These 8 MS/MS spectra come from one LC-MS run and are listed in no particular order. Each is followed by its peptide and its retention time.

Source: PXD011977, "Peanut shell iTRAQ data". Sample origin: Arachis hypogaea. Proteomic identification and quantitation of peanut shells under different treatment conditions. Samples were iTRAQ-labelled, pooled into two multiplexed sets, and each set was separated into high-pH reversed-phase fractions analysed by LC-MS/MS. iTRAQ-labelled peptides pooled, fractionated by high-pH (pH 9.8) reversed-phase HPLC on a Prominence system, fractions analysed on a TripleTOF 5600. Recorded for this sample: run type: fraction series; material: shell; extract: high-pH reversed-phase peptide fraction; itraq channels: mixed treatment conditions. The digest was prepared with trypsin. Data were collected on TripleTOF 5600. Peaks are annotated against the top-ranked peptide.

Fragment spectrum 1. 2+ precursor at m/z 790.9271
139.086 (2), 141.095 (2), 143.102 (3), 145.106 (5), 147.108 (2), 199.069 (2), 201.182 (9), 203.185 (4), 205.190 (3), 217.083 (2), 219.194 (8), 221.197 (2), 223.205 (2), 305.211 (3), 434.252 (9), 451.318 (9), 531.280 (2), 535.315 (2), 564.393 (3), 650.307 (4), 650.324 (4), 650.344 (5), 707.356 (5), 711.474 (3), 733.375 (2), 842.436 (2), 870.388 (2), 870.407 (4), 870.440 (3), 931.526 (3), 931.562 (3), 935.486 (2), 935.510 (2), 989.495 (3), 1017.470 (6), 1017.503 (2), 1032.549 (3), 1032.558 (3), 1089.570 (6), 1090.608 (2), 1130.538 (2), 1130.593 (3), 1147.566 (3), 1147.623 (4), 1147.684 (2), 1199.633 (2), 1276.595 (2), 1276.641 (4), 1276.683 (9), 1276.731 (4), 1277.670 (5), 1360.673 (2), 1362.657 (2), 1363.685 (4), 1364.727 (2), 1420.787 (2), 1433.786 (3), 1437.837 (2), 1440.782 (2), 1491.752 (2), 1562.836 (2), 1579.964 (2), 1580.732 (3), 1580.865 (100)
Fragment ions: {"451.318": "y1 +K[iTRAQ8plex]", "564.393": "y2 +I", "711.474": "y3 +F", "931.562": "y5 +GY", "1147.623": "y7 +TD", "434.252": "b1 +[iTRAQ8plex]-E", "650.324": "b3 +TD", "707.356": "b4 +G", "870.407": "b5 +Y", "1017.470": "b6 +F", "1130.538": "b7 +I", "1130.593": "y7-NH3", "1580.865": "precursor", "305.211": "whole tag"}
Peptide candidates:
1. [iTRAQ8plex]-ETDGYFIK[iTRAQ8plex]	0.99
tR = 17.3 min

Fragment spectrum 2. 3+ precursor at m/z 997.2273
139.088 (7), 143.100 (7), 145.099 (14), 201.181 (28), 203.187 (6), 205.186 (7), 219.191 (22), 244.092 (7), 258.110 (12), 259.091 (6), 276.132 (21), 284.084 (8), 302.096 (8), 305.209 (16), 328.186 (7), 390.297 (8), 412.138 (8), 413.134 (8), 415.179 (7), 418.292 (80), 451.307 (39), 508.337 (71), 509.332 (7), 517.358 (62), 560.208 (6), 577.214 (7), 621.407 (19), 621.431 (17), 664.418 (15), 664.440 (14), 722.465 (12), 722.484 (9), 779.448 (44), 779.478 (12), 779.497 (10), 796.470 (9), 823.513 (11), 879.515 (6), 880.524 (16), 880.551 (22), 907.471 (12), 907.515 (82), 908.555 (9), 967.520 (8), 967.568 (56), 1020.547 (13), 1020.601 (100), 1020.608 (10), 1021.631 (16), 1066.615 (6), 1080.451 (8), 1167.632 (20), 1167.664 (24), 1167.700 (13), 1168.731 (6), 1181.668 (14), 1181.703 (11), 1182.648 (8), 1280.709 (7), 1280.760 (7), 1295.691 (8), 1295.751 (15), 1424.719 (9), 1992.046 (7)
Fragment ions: {"508.337": "y2 +GK[iTRAQ8plex]", "621.431": "y3 +I", "722.465": "y4 +T", "823.513": "y5 +T", "880.551": "y6 +G", "967.568": "y7 +S", "1181.668": "y9 +DV", "1280.760": "y10 +V", "418.292": "b1 +[iTRAQ8plex]-L", "517.358": "b2 +V", "664.440": "b3 +F", "779.448": "b4 +D", "907.515": "b5 +Q", "1020.601": "b6 +I", "1167.664": "b7 +F", "1295.751": "b8 +Q", "390.297": "a1", "879.515": "a5", "244.092": "internal DQ", "276.132": "internal FQ", "284.084": "internal EGD-H2O", "302.096": "internal EGD", "328.186": "internal DLV", "415.179": "internal EGDL", "305.209": "whole tag"}
Peptide candidates:
1. [iTRAQ8plex]-LVFDQIFQEGDLVDVSGTTIGK[iTRAQ8plex]	0.99
tR = 54.9 min

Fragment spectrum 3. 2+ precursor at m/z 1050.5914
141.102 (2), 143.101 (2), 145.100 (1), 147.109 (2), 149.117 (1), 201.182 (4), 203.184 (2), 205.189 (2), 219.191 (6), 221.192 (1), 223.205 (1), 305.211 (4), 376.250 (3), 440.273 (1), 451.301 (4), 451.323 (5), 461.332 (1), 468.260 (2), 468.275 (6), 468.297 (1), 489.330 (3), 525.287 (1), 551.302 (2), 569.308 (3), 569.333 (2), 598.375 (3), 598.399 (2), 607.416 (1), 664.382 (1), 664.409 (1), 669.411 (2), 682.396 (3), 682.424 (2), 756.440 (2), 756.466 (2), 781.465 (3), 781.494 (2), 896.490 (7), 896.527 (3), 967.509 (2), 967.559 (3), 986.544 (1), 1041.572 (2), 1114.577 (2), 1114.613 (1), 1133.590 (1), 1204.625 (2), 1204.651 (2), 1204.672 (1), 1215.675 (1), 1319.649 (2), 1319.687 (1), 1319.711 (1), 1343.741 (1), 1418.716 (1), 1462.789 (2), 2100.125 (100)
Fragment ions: {"451.323": "y1 +K[iTRAQ8plex]", "669.411": "y3 +AF", "756.466": "y4 +S", "986.544": "y6 +TE", "1204.651": "y8 +AF", "1319.687": "y9 +D", "468.275": "b1 +[iTRAQ8plex]-Y", "569.333": "b2 +T", "682.396": "b3 +I", "781.465": "b4 +V", "896.490": "b5 +D", "967.559": "b6 +A", "1114.613": "b7 +F", "1215.675": "b8 +T", "551.302": "b2-H2O", "664.409": "b3-H2O", "440.273": "a1", "1041.572": "precursor-H2O²⁺", "305.211": "whole tag"}
Peptide candidates:
1. [iTRAQ8plex]-YTIVDAFTESAFK[iTRAQ8plex]	0.95
tR = 50.1 min

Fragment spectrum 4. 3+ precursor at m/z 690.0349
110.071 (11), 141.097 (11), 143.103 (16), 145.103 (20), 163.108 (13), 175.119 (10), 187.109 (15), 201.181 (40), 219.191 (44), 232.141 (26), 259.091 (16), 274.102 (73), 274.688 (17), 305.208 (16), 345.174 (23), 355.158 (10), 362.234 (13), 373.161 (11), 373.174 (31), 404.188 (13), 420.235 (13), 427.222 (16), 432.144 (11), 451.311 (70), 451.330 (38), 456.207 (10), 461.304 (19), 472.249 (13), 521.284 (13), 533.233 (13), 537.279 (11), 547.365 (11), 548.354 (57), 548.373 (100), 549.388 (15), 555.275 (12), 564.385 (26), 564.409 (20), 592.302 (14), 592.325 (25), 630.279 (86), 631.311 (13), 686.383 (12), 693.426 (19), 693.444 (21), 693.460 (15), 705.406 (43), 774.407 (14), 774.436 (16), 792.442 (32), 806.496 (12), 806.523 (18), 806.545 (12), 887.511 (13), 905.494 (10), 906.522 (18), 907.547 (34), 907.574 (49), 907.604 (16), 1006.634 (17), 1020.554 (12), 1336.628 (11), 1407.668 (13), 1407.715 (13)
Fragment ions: {"451.311": "y1 +K[iTRAQ8plex]", "548.373": "y2 +P", "274.688": "y2²⁺", "774.436": "y12²⁺", "420.235": "b1 +[iTRAQ8plex]-D", "521.284": "b2 +T", "592.325": "b3 +A", "705.406": "b4 +L", "792.442": "b5 +S", "1020.554": "b7 +ID", "1336.628": "b10 +SND", "1407.668": "b11 +A", "887.511": "b6-H2O"}
Peptide candidates:
1. [iTRAQ8plex]-DTALSIDSNDAIPK[iTRAQ8plex]	0.99
tR = 20.2 min

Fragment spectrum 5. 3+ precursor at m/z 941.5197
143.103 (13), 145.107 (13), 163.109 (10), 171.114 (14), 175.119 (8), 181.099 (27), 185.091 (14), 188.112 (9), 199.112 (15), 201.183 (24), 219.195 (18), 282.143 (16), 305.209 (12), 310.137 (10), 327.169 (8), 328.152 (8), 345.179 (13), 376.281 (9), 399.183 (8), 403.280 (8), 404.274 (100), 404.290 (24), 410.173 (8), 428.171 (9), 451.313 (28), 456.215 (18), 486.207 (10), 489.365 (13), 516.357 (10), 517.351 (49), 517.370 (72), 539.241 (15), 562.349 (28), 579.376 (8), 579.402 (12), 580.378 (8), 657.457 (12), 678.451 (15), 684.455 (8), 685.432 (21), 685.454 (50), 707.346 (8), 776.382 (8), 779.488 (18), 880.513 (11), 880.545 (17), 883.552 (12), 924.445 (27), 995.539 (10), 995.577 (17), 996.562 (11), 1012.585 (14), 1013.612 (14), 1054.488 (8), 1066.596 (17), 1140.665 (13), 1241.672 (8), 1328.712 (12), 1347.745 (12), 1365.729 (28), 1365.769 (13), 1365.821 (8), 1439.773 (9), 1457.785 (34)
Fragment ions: {"451.313": "y1 +K[iTRAQ8plex]", "579.376": "y2 +Q", "678.451": "y3 +V", "779.488": "y4 +T", "880.545": "y5 +T", "995.577": "y6 +D", "1066.596": "y7 +A", "1365.769": "y10 +PTT", "404.274": "b1 +[iTRAQ8plex]-V", "517.370": "b2 +L", "685.454": "b4 +PA", "883.552": "b6 +PT", "1012.585": "b7 +E", "1140.665": "b8 +Q", "1328.712": "b10 +TS", "1457.785": "b11 +E", "562.349": "y2-NH3", "1347.745": "y10-H2O", "1439.773": "b11-H2O", "376.281": "a1", "489.365": "a2", "657.457": "a4", "310.137": "internal PTE-H2O", "328.152": "internal PTE"}
Peptide candidates:
1. [iTRAQ8plex]-VLPAPTEQTSEPTTADTTVQK[iTRAQ8plex]	0.99
tR = 17.1 min

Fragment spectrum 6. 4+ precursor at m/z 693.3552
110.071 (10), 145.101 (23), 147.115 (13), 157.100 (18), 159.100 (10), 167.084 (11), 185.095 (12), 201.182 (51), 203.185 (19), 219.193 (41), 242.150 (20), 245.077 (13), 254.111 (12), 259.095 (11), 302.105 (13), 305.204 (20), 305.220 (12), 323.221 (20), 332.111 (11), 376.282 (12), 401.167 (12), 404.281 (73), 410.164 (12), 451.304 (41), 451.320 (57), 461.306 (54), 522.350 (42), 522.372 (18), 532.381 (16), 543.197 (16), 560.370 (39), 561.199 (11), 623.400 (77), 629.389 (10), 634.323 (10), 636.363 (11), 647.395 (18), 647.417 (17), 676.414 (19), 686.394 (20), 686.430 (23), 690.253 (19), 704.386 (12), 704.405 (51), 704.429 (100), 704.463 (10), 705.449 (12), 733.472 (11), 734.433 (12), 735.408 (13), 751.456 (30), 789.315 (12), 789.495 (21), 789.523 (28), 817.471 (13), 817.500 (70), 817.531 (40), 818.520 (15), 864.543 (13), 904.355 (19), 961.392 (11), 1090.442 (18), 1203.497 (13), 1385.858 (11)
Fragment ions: {"451.320": "y1 +K[iTRAQ8plex]", "522.350": "y2 +A", "623.400": "y3 +T", "751.456": "y4 +Q", "864.543": "y5 +L", "404.281": "b1 +[iTRAQ8plex]-V", "461.306": "b2 +G", "560.370": "b3 +V", "647.395": "b4 +S", "704.429": "b5 +G", "817.500": "b6 +L", "734.433": "y4-NH3", "629.389": "b4-H2O", "376.282": "a1", "532.381": "a3", "242.150": "internal LQ", "245.077": "internal DE", "332.111": "internal SDE", "401.167": "internal EVDG"}
Peptide candidates:
1. [iTRAQ8plex]-VGVSGLPSSSSDEVDGELQTAK[iTRAQ8plex]	0.99
tR = 23.5 min

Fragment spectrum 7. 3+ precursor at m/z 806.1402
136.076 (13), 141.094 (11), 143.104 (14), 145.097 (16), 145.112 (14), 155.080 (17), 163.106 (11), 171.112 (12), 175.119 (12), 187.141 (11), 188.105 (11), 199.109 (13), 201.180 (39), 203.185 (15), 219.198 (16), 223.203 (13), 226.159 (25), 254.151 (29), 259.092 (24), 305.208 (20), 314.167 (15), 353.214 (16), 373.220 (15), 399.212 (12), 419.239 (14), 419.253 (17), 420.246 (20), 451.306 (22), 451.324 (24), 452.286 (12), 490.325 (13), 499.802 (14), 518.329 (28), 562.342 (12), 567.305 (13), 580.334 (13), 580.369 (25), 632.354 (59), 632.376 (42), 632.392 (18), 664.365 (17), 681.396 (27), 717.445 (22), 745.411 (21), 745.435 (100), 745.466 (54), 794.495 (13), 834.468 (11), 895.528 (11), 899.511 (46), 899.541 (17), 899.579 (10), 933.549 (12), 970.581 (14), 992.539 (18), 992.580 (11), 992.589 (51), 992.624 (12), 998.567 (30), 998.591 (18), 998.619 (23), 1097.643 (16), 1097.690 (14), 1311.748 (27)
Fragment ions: {"451.324": "y1 +K[iTRAQ8plex]", "226.159": "y1²⁺", "580.369": "y2 +E", "681.396": "y3 +T", "794.495": "y4 +L", "895.528": "y5 +T", "992.589": "y6 +P", "419.253": "b1 +[iTRAQ8plex]-N", "518.329": "b2 +V", "632.376": "b3 +N", "899.511": "b6 +LPG", "998.591": "b7 +V", "1097.643": "b8 +V", "1311.748": "b10 +VD", "562.342": "y2-H2O", "490.325": "a2", "353.214": "internal PGVV", "452.286": "internal PGVVV"}
Peptide candidates:
1. [iTRAQ8plex]-NVNLPGVVVDLPTLTEK[iTRAQ8plex]	0.99
tR = 43.9 min

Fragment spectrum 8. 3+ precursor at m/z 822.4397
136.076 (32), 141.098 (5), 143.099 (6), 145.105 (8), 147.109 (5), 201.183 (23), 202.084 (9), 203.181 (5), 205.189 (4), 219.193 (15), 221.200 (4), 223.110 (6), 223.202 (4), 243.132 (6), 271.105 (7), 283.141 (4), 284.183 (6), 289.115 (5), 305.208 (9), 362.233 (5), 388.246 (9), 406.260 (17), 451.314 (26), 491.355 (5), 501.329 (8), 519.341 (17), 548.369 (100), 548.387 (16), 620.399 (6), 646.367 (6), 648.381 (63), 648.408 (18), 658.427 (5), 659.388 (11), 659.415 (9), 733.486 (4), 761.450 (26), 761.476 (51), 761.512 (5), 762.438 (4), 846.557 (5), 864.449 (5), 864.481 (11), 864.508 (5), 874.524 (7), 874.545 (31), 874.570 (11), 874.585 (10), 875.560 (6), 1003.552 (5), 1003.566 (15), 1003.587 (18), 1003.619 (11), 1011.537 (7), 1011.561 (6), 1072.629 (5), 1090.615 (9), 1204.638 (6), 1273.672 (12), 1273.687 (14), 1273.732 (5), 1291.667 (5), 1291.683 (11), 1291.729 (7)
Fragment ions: {"451.314": "y1 +K[iTRAQ8plex]", "548.369": "y2 +P", "864.481": "y5 +GMQ", "1011.561": "y6 +F", "406.260": "b1 +[iTRAQ8plex]-T", "519.341": "b2 +L", "648.381": "b3 +E", "761.476": "b4 +L", "874.545": "b5 +L", "1003.587": "b6 +E", "1090.615": "b7 +S", "1204.638": "b8 +N", "1291.683": "b9 +S", "659.388": "y3-NH3", "501.329": "b2-H2O", "1072.629": "b7-H2O", "1273.687": "b9-H2O", "491.355": "a2", "620.399": "a3", "846.557": "a5", "243.132": "internal LE", "136.076": "imm(Y)", "305.208": "whole tag"}
Peptide candidates:
1. [iTRAQ8plex]-TLELLESNSYFGMQPK[iTRAQ8plex]	0.99
tR = 45.0 min